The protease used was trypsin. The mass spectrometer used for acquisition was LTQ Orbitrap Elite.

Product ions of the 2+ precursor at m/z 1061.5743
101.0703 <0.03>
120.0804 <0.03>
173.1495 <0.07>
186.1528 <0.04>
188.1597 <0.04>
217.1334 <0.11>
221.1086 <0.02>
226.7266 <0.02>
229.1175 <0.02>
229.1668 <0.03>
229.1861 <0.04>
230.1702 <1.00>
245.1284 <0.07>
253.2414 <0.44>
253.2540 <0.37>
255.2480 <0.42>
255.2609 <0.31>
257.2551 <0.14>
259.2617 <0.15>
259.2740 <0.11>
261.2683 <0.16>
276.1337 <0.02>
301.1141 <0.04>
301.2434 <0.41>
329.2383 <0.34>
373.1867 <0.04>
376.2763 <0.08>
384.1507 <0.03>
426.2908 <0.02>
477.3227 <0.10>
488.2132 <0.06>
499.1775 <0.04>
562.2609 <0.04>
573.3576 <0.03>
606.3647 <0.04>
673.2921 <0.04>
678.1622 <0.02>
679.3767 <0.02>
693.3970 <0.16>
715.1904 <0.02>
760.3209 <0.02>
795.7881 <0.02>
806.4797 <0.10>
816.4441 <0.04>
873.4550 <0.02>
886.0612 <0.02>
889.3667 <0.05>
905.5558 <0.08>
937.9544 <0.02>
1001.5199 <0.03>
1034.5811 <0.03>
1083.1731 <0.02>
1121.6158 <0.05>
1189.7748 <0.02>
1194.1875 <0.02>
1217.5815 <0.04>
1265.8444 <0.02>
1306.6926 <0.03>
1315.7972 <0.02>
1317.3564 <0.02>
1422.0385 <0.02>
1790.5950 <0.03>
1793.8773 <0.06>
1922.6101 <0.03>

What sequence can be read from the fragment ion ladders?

The precursor, m/z 1061.5743 with charge state 2+, has neutral mass 2121.134 Da.

Start at 19.018 (water plus a proton) and follow the y series from the C-terminus:
y1 376.2763: +357.2585 = K(+229.16)
y2 477.3227: +101.0464 = T
y3 606.3647: +129.0420 = E
y4 693.3970: +87.0323 = S
y5 806.4797: +113.0827 = L/I
y6 905.5558: +99.0761 = V
y7 1034.5811: +129.0253 = E
y8 1121.6158: +87.0347 = S
y10 1306.6926: +185.0768 = possibly A + N, or G + Q (order not shown)
MH+ exceeds the last y ion by 815.45, corresponding to an unread stretch

b ladder as read from the N-terminus, with a proton (1.007) as the base:
b1 329.2383: +328.2310 = V with the terminal +229.16
b2 426.2908: +97.0525 = P
b3 573.3576: +147.0668 = F
b5 816.4441: +243.0865 = possibly D + Q, or E + N, or G + W (order not shown)
b6 873.4550: +57.0109 = G
b7 1001.5199: +128.0649 = Q
b9 1217.5815: +216.0616 = possibly D + T, or E + S (order not shown)

From these steps alone: [TMT6plex]-VPF[243.0865]GQSEVLSETK[TMT6plex]. Leu and Ile weigh the same, so both are written L.

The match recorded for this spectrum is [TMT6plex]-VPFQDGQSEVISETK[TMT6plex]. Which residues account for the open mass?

Gap 243.0865 -> QD (243.086)
Whole peptide: calculated 2121.136 Da, measured 2121.134.

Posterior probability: 99%
Identified fragments: imm(Q) = 101.07, imm(F) = 120.08, tag ion = 230.17, int(QDG) = 301.11, a1+ = 301.24, b1+ = 329.24, int(PFQ) = 373.19, y1+ = 376.28, b2+ = 426.29, y2+ = 477.32, int(PFQD) = 488.21, b3+ = 573.36, y3+ = 606.36, int(PFQDGQ) = 673.29, y4+ = 693.40, y5+ = 806.48, b5+ = 816.44, b6+ = 873.46, y6+ = 905.56, b7+ = 1001.52, y7+ = 1034.58, y8+ = 1121.62, b9+ = 1217.58, y10+ = 1306.69